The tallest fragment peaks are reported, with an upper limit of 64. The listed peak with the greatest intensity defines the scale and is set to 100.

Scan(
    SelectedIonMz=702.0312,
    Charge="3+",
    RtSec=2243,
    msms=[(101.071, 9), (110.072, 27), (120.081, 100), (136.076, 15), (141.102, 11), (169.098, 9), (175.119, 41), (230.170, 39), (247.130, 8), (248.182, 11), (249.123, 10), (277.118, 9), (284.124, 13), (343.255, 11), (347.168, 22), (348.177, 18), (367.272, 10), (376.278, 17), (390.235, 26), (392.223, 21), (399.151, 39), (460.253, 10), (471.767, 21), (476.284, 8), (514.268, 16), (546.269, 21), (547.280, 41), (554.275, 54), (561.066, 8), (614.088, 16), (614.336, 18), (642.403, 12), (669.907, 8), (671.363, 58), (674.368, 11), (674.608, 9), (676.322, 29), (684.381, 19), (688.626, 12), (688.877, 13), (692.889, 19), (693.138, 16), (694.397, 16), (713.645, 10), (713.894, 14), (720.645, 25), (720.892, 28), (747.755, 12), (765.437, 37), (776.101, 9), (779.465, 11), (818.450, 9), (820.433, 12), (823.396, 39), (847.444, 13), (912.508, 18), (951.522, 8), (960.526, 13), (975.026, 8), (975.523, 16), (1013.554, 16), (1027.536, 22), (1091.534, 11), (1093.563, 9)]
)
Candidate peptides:
1. [+229.1629]-IYSTAFTPM[+15.9949]YHAVTTR [confident, 99%]
PTMs: a TMT 6/10/11-plex tag on the N-terminus and oxidation on M9; Chemical formula: C93[13C]4H147N22[15N]O27S; Theoretical neutral mass: 2103.0662 Da; Precursor error: +2.6 ppm; Explained intensity: 35%; Bond coverage: 9 of 15; Protein match: Glutathione reductase (Gsr, P70619); Residues: 344-359; Precursor neutral mass: 2103.072 Da; Order not shown by the fragments: Y2-T4, P8-M9, H11-A12, V13-T15
Peak assignments: 175.119: y1, 476.284: y4, 684.381: y6, 847.444: y7, 1091.534: y9, 546.269: y9++, 343.255: b1, 694.397: b4, 765.437: b5, 912.508: b6, 1013.554: b7, 1027.536: y9-CH4SO, 514.268: y9-CH4SO++, 110.072: immonium H, 120.081: immonium F, 136.076: immonium Y, 230.170: intact tag

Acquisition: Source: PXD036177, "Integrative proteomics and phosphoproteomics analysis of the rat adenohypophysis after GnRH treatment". The sample under study is from Rattus norvegicus. Sample conditions: material: adenohypophysis; multiplexed conditions: negative control and GnRH (gonadorelin) treated. Digestion enzyme: trypsin. Fragmentation was carried out by HCD, with Q Exactive HF as the instrument.